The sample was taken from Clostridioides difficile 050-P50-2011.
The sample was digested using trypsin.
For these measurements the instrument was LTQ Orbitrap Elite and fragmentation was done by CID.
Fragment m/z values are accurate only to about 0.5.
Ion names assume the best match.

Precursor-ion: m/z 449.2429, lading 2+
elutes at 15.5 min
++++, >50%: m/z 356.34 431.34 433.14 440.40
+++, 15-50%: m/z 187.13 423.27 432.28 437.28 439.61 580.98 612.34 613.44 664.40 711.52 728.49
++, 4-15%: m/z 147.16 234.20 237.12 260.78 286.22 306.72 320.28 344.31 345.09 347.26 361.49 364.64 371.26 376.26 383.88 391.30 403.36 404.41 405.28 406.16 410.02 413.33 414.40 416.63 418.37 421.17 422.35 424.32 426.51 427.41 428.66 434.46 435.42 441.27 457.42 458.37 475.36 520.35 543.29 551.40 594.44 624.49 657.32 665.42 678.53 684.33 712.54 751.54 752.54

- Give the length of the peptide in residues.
  It has 8 residues.

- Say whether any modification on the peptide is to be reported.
  No reportable modification.

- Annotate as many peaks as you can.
  * 147.16 = y1
* 234.20 = y2
* 347.26 = y3
* 475.36 = y4
* 612.34 = y5
* 306.72 = y5^2+
* 711.52 = y6
* 356.34 = y6^2+
* 187.13 = b2
* 286.22 = b3
* 423.27 = b4
* 551.40 = b5
* 664.40 = b6
* 751.54 = b7
* 457.42 = y4-H2O
* 594.44 = y5-H2O
* 405.28 = b4-H2O
* 440.40 = precursor-H2O^2+
* 424.32 = b4 isotope
* 613.44 = y5 isotope
* 665.42 = b6 isotope
* 712.54 = y6 isotope
* 752.54 = b7 isotope

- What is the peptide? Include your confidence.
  {"GEVHQISK": "99%"}